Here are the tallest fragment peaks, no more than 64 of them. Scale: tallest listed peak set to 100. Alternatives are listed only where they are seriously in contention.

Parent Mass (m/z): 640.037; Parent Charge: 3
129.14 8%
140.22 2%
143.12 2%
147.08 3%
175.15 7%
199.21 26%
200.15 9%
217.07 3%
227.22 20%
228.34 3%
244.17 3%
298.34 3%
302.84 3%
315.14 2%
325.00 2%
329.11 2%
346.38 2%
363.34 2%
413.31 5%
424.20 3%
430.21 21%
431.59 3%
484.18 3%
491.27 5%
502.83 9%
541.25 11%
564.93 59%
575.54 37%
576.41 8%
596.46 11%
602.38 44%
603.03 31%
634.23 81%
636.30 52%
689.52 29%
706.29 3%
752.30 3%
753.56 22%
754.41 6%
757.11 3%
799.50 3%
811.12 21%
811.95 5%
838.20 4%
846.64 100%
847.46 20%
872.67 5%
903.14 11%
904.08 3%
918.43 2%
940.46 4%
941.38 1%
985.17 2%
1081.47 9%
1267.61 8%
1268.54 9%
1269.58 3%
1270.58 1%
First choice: ILADKEVKRPQHSQLR
ID confidence: high
Elemental formula: C83H144N28O24 | Calculated mass: 1917.0908 Da | Bond coverage: 7 of 15 | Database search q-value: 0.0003 | Species: Mus musculus | Order taken from the database: E6-V7, K8-L15
Matched peaks: 175.15 (y(1)), 575.54 (y(9)²⁺), 689.52 (y(11)²⁺), 753.56 (y(12)²⁺), 811.12 (y(13)²⁺), 846.64 (y(14)²⁺), 564.93 (y(14)³⁺), 903.14 (y(15)²⁺), 602.38 (y(15)³⁺), 227.22 (b(2)), 298.34 (b(3)), 413.31 (b(4)), 541.25 (b(5)), 872.67 (b(15)²⁺), 596.46 (y(15)-H2O³⁺), 199.21 (a(2)), 634.23 (precursor-H2O³⁺)

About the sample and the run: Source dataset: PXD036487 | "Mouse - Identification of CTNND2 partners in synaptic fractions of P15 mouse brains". The biological material was derived from Mus musculus. Experimental condition: strain: Swiss; material: brain synaptic membrane fraction; time: postnatal day 15. The peptides result from digestion with trypsin. Instrument used: Orbitrap Fusion. Fragmentation used: HCD. The fragment scans are low resolution (about ±0.5 m/z).